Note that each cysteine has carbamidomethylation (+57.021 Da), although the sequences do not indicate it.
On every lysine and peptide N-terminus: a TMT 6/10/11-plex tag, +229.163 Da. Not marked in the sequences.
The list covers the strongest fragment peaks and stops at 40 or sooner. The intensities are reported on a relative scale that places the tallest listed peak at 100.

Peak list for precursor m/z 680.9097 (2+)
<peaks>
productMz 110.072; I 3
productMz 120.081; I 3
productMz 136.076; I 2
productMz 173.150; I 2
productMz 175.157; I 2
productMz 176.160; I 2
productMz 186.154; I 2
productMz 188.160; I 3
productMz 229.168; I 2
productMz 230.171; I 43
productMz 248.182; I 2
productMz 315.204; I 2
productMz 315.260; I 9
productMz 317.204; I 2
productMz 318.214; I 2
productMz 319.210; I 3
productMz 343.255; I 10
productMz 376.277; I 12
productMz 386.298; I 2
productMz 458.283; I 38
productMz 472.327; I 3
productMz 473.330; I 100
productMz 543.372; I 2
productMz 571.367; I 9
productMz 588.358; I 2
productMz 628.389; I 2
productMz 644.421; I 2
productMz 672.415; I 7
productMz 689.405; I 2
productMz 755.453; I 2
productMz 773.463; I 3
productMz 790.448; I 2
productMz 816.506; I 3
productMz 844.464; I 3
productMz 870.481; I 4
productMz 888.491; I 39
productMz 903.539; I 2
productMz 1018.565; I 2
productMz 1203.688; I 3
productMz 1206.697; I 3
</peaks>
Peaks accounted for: 376.28 = y1, 473.33 = y2, 588.36 = y3, 689.41 = y4, 790.45 = y5, 903.54 = y6, 1018.57 = y7, 343.26 = b1, 458.28 = b2, 571.37 = b3, 672.42 = b4, 773.46 = b5, 888.49 = b6, 755.45 = b5-18, 870.48 = b6-18, 315.26 = a1, 543.37 = a3, 644.42 = a4, 230.17 = tag ion
Suggested sequence: LN(+0.98)LTTDPK
Confidence in the match: very strong
Calculated monoisotopic mass: 1359.8015 Da
Precursor error: +2.4 ppm
Share of listed intensity explained: 85%
Cleavages seen: 7 of 7
Organism: Mus musculus

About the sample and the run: Source organism: Mus musculus. The sample: strain: C57BL/6J; material: pancreatic islets.